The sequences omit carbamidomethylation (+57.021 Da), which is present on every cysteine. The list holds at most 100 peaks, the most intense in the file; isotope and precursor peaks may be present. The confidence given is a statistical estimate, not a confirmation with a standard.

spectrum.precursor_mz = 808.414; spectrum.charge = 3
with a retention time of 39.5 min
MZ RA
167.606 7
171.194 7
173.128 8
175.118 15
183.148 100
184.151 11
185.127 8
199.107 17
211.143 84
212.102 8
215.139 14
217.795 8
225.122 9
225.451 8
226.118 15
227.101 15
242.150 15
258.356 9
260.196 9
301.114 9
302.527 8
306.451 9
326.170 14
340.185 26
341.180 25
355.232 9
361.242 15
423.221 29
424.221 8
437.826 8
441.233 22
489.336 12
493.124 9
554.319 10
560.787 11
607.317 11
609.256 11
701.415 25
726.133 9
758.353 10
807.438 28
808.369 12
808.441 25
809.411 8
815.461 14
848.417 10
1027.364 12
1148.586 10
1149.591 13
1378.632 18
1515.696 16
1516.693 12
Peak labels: 260.196 y2, 361.242 y3, 489.336 y4, 701.415 y6, 815.461 y7, 1148.586 y10, 1378.632 y12, 1515.696 y13, 758.353 y13 2+, 211.143 b2, 340.185 b3, 441.233 b4, 554.319 b5, 423.221 b4-H2O, 183.148 a2, 212.102 internal-NP, 215.139 internal-TL, 242.150 internal-LQ, 301.114 internal-GEN, 341.180 internal-PDK, 355.232 internal-LLQ, 184.151 a2 M+1, 424.221 b4-H2O M+1, 1149.591 y10 M+1, 1516.693 y13 M+1
First choice: (+26)-LAETLLQLHDDFGENPDKTLK (85%)
Mods: an acetaldehyde adduct on the N-terminus
Explained intensity: 63%
Bonds covered: 12 of 20
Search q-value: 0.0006
From protein: Transcriptional regulator, Crp/Fnr family (Fjoh_2535, A5FGV8)
Location: 154-174
Organism: Flavobacterium johnsoniae
Observed mass: 2422.220 Da
Stretches of unproven order: L1-A2, L6-L8, F12-E14, P16-D17, L20-K21

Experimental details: The sample was obtained from Flavobacterium johnsoniae UW101. Recorded for this sample: strain: UW101; material: soluble fraction; extract: SDS-PAGE gel bands, trypsin digest. The peptides come from proteins digested with trypsin. The experiment used Orbitrap Fusion Lumos as its mass spectrometer.